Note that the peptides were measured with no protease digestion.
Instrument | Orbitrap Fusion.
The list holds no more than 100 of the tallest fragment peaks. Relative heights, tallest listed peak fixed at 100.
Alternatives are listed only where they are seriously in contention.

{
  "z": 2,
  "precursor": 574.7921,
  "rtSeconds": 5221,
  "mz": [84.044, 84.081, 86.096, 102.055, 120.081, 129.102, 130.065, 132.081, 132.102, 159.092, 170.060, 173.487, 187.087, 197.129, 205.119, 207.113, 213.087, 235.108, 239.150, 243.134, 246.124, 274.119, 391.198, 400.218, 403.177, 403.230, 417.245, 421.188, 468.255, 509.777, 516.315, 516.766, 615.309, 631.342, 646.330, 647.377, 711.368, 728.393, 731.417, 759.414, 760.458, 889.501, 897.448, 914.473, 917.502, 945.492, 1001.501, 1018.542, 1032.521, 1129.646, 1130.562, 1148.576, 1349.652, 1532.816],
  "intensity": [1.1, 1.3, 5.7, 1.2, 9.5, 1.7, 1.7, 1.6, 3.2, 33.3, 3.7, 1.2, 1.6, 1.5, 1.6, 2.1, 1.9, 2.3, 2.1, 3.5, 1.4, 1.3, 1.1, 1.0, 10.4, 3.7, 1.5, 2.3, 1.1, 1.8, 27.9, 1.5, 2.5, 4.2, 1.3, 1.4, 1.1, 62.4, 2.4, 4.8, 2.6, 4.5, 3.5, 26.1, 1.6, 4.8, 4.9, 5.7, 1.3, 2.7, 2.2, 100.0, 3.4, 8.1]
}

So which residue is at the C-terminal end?
L/I, that is, leucine or isoleucine.

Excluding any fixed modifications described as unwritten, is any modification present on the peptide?
Negative.

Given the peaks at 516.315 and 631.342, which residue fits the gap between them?
The gap is 115.027, which matches aspartate (D), residue mass 115.027.

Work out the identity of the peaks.
y1 at 132.102, y3 at 417.245, y4 at 516.315, y5 at 631.342, y6 at 728.393, y7 at 914.473, y8 at 1001.501, b2 at 235.108, b3 at 421.188, y2-H2O at 243.134, y3-NH3 at 400.218, y6-NH3 at 711.368, y7-NH3 at 897.448, b3-H2O at 403.177, a2 at 207.113, precursor at 1148.576, int PD at 213.087, int SW-CO at 246.124, int SW at 274.119, int PDVR at 468.255, imm(E-H2O) at 84.044, imm(L/I) at 86.096, imm(E) at 102.055, imm(F) at 120.081, imm(W) at 159.092

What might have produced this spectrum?
1) FSWPDVREL | 99%
Looks chimeric with: KLLEYIEEI [z=2] - b5 at 647.377, b6 at 760.458, b7 at 889.501, b8 at 1018.542